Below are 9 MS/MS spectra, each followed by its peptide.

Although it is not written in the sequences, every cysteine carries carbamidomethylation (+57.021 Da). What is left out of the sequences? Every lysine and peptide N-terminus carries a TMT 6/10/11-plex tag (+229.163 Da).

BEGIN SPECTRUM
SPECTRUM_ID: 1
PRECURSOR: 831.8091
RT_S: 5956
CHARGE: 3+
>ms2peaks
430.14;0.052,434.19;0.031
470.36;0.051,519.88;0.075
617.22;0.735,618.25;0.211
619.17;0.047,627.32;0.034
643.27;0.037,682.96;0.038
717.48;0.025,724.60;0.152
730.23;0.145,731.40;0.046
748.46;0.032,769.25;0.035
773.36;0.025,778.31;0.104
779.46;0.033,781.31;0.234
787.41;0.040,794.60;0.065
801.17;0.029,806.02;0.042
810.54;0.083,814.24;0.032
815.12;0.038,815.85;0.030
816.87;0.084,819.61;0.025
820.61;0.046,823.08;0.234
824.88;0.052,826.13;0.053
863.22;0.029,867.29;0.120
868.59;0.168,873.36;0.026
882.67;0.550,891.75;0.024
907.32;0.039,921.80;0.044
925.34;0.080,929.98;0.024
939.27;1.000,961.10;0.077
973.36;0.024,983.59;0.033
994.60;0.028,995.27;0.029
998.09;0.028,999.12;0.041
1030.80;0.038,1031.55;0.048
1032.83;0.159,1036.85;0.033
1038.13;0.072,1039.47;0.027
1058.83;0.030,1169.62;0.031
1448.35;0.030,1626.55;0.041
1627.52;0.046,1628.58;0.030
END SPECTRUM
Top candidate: SIPLEGLVQSELMHLPSGK (very strong, 99%)
Formula: C106[13C]8H191N25[15N]2O32S
Fragment annotation: {"b7 or b15²⁺": 939.27, "y4": 617.22, "b14²⁺": 882.67, "y4 iso1": 618.25, "y17²⁺": 1032.83, "y5": 730.23, "y6": 867.29, "y12²⁺": 778.31, "b2": 430.14, "b13 iso1": 1627.52, "y5 iso1": 731.40, "b13": 1626.55, "b17²⁺": 1030.80, "b5": 769.25, "b10²⁺": 627.32, "b12²⁺": 748.46, "y6²⁺": 434.19}

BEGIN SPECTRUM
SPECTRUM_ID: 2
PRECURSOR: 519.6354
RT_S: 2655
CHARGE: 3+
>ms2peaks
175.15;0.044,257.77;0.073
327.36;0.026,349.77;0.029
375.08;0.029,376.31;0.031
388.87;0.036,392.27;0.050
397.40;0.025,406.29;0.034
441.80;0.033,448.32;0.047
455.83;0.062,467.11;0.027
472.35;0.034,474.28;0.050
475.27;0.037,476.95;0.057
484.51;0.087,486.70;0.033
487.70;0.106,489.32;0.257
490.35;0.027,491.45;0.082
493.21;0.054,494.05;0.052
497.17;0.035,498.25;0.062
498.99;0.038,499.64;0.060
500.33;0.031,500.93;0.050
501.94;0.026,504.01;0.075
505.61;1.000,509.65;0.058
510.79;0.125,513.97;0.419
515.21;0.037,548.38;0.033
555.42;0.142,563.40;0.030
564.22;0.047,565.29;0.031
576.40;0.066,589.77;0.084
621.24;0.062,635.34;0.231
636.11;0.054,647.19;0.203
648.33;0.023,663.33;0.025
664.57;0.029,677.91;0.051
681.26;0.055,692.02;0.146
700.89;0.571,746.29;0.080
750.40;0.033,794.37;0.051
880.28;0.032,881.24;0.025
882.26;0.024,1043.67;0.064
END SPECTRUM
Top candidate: QRPSLVAQCLR (very strong, 99%)
Formula: C63[13C]4H118N21[15N]O18S
Fragment annotation: {"b9²⁺": 635.34, "y5": 647.19, "b10²⁺": 692.02, "b8²⁺": 555.42, "b7²⁺": 491.45, "y6": 746.29, "b6²⁺": 455.83, "b4-NH3": 681.26, "y1": 175.15, "b2-NH3": 497.17, "b5²⁺": 406.29, "y5 iso1": 648.33}

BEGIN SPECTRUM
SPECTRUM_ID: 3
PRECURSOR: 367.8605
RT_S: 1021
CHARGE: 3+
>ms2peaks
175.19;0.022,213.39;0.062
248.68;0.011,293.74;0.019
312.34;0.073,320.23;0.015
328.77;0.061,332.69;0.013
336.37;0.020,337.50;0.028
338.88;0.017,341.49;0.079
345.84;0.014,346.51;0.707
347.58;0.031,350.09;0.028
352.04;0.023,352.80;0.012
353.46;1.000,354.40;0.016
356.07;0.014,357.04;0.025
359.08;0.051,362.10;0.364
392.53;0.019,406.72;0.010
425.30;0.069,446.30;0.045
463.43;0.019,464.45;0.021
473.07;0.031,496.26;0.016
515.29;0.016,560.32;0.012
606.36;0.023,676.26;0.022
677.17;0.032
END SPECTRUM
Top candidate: TDCALHR (very strong, 99%)
Formula: C42[13C]4H77N14[15N]O14S
Fragment annotation: {"parent-H2O³⁺": 362.10, "y2": 312.34, "y3": 425.30, "y5²⁺": 328.77, "b2": 446.30, "b3": 606.36, "y1": 175.19, "b6²⁺": 464.45}

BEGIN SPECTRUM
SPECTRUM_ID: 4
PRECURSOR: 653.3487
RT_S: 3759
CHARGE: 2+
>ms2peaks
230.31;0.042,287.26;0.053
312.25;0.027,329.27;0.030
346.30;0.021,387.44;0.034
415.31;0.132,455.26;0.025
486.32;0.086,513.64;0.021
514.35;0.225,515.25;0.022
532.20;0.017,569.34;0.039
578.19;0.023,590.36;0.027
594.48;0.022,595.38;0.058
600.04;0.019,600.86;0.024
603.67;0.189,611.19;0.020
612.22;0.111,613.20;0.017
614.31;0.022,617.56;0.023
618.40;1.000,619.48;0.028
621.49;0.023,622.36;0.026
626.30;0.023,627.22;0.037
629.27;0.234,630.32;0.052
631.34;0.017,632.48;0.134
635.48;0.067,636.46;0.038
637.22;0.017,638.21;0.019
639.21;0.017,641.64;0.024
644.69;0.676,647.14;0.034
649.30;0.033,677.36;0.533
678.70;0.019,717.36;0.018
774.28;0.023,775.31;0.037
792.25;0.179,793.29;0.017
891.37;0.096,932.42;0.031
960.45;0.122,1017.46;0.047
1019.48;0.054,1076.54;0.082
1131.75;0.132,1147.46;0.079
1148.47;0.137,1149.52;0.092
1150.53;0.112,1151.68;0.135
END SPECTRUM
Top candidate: GQVYPWGNR (very strong, 99%)
Formula: C57[13C]4H89N16[15N]O15
Fragment annotation: {"parent-H2O²⁺": 644.69, "b4": 677.36, "y5": 629.27, "b3": 514.35, "y6": 792.25, "b8": 1131.75, "b2": 415.31, "b6": 960.45, "y5-NH3": 612.22, "y7": 891.37, "a3": 486.32, "y8": 1019.48, "b1": 287.26, "y5 iso1": 630.32, "b7": 1017.46, "y6-NH3": 775.31, "y3-NH3": 329.27, "y3": 346.30, "y5-NH3 iso1": 613.20, "y6 iso1": 793.29}

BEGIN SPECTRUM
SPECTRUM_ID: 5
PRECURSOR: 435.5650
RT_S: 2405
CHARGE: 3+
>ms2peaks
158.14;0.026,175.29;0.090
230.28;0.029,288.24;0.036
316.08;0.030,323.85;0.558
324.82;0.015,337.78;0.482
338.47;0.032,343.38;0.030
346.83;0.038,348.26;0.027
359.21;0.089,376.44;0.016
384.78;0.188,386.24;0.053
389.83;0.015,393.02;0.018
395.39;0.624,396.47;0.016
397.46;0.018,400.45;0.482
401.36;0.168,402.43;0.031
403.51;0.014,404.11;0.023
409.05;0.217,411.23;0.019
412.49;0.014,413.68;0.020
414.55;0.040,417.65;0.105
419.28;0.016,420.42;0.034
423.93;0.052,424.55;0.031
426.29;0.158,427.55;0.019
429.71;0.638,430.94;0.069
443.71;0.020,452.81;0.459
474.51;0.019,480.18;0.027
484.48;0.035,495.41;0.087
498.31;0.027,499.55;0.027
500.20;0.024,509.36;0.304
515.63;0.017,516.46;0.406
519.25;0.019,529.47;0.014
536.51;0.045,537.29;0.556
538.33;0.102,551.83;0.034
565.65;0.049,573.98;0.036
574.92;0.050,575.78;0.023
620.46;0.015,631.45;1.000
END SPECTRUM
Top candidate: YSGHDDLIR (very strong, 99%)
Formula: C54[13C]4H90N15[15N]O18
Fragment annotation: {"y5": 631.45, "parent-H2O³⁺": 429.71, "b5²⁺": 395.39, "b3": 537.29, "b4²⁺": 337.78, "b6²⁺": 452.81, "y4": 516.46, "a3 or b7²⁺": 509.36, "y6²⁺": 384.78, "b3 iso1": 538.33, "y1": 175.29, "y2": 288.24}

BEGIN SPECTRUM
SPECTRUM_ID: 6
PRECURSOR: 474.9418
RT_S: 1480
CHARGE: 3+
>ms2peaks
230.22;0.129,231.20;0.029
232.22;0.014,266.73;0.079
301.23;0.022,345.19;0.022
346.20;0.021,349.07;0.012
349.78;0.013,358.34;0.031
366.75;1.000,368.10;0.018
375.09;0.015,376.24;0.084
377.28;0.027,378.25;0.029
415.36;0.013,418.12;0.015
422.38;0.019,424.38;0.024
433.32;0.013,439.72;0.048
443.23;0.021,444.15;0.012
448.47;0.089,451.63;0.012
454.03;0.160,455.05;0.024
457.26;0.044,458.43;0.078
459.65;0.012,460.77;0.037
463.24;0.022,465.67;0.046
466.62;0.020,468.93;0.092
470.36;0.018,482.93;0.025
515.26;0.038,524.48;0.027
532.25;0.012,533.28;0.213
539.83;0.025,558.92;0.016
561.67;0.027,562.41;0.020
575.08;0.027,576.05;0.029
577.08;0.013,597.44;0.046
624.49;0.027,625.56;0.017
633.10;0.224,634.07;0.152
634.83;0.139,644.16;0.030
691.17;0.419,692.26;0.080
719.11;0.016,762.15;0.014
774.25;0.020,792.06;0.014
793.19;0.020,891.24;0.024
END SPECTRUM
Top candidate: AFQDAERK (very strong, 98%)
Formula: C57[13C]8H105N15[15N]2O18
Fragment annotation: {"y4²⁺": 366.75, "b4": 691.17, "parent-H2O³⁺": 468.93, "y1": 376.24, "b4 iso1": 692.26, "y1 iso1": 377.28, "y7²⁺": 561.67, "b6": 891.24, "y5²⁺": 424.38, "b1": 301.23}

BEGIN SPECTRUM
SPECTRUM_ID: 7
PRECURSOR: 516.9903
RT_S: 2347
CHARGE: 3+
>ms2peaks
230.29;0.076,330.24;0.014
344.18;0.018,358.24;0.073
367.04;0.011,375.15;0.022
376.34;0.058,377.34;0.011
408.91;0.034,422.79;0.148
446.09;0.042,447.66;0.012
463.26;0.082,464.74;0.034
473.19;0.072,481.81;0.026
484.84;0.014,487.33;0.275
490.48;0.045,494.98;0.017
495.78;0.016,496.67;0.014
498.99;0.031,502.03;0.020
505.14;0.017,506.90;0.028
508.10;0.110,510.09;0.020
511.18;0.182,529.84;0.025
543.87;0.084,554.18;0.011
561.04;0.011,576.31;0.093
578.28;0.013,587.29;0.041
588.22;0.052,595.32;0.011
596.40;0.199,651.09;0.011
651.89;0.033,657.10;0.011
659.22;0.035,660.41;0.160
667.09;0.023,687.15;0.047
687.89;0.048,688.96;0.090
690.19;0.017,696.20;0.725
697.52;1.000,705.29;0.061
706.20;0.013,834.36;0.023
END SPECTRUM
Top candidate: QKEELSK (very strong, 99%)
Formula: C60[13C]12H124N13[15N]3O20
Fragment annotation: {"b2-H2O": 697.52, "b4²⁺": 487.33, "y6²⁺": 596.40, "parent-H2O³⁺": 511.18, "b3²⁺": 422.79, "y3": 576.31, "b5²⁺": 543.87, "y2": 463.26, "y4": 705.29, "y1": 376.34, "y5": 834.36, "y4 iso1": 706.20, "y1 iso1": 377.34}

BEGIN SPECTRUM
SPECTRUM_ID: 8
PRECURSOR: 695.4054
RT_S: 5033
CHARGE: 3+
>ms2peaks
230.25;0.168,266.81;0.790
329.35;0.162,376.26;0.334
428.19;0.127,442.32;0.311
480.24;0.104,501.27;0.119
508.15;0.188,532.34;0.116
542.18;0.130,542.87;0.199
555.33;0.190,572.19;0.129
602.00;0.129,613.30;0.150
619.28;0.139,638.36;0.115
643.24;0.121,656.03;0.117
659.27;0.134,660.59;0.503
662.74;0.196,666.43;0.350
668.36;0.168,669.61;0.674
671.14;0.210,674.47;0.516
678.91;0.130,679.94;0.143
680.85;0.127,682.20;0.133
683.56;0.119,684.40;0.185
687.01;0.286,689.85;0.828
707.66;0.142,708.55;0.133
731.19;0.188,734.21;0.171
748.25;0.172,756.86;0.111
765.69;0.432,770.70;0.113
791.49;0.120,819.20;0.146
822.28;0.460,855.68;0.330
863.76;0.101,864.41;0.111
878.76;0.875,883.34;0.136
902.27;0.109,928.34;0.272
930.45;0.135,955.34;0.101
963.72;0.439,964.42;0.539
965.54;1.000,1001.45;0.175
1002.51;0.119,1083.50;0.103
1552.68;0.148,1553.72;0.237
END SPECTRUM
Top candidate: VLINFNAPNPQDRK (very strong, 99%)
Formula: C88[13C]8H156N24[15N]2O25
Fragment annotation: {"y13²⁺": 878.76, "parent-H2O³⁺": 689.85, "y2²⁺": 266.81, "b4": 669.61, "y12²⁺": 822.28, "y11²⁺": 765.69, "y1": 376.26, "b2": 442.32, "b3": 555.33, "b7": 1001.45, "b1": 329.35, "b12": 1552.68, "b6": 930.45, "y7²⁺": 542.18, "b7 iso1": 1002.51, "b7²⁺": 501.27, "y2": 532.34, "y7": 1083.50}

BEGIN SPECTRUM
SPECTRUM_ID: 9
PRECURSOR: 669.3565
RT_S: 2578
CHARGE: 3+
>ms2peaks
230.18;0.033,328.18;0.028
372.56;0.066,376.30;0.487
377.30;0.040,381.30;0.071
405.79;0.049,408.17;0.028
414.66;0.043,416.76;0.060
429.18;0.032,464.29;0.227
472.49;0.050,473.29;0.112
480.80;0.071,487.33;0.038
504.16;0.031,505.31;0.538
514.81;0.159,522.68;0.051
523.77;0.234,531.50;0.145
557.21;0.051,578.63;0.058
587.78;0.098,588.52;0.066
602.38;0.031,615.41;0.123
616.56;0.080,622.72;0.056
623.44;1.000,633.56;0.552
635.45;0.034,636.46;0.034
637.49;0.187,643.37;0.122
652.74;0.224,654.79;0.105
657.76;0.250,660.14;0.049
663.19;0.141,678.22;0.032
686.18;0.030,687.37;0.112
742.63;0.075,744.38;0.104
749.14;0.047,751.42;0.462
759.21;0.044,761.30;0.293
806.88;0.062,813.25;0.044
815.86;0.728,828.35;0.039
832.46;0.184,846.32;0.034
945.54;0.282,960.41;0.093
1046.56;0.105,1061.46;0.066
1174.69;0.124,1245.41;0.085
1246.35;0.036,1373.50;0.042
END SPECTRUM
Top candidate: DNAQTSVTQAQQEK (very strong, 99%)
Formula: C77[13C]8H142N22[15N]2O31
Fragment annotation: {"b10²⁺": 623.44, "b13²⁺": 815.86, "y3": 633.56, "y2": 505.31, "y1": 376.30, "b12²⁺": 751.42, "b7": 945.54, "b8²⁺": 523.77, "b7-H2O²⁺": 464.29, "y5": 832.46, "b8-H2O²⁺": 514.81, "y7²⁺": 531.50, "b9": 1174.69, "y3-H2O or y9-H2O²⁺": 615.41, "b7²⁺": 473.29, "b11²⁺": 687.37, "b8": 1046.56, "y4-NH3": 744.38, "b9²⁺": 587.78, "y6": 960.41, "y6²⁺": 480.80, "y4²⁺": 381.30, "y7": 1061.46, "b13-H2O²⁺": 806.88, "y5²⁺": 416.76, "y1 iso1": 377.30, "b6-H2O": 828.35, "y2-H2O": 487.33, "b6": 846.32}

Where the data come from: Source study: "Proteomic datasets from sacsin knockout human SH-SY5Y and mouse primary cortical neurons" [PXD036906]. This one is from Mus musculus. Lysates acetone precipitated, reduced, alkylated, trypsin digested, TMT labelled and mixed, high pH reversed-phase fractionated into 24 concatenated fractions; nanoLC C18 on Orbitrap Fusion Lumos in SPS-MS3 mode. Digestion enzyme: trypsin. For these spectra the fragmentation method was CID. Fragment tolerance: 0.5 m/z.